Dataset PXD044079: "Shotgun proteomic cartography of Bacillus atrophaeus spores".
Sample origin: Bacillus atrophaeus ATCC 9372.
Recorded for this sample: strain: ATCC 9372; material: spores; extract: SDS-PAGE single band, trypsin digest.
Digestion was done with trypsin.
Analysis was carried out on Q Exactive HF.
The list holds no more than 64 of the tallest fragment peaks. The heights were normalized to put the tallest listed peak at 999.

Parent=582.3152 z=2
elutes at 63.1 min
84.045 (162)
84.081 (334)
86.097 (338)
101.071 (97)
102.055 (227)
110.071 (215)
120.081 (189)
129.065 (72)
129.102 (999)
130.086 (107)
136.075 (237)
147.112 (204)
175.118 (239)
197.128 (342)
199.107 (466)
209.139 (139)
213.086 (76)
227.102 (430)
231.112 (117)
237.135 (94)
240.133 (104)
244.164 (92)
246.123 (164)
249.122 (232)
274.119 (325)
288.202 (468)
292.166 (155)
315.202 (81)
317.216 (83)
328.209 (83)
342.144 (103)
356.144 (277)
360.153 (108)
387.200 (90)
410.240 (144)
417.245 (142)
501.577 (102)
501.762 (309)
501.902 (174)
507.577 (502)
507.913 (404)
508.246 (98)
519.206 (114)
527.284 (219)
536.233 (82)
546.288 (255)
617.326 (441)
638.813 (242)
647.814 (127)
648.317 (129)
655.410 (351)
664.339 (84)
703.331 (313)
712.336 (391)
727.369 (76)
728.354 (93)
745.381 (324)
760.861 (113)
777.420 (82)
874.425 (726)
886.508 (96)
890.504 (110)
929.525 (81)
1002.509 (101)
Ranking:
#1 SWLLHPDAPK (99%)
Theoretical neutral mass: 1162.6135 Da
Error: +2.0 ppm
Share of listed intensity explained: 25%
Protein: Oligopeptide ABC transporter ATP-binding protein (BATR1942_03365, A0ABM5LUV5)
Protein positions: 318-327
Organism: Bacillus atrophaeus
Observed mass: 1162.616 Da
Order not shown by the fragments: S1-W2, P6-D7
Assignments:
K-NH3 immonium 84.081
L/I immonium 86.097
H immonium 110.071
y1-H2O 129.102
y1-NH3 130.086
y1 147.112
y2 244.164
a2 246.123
b2 274.119
y3 315.202
b3 387.200
y5 527.284
y6 664.339
y7 777.420
y8 890.504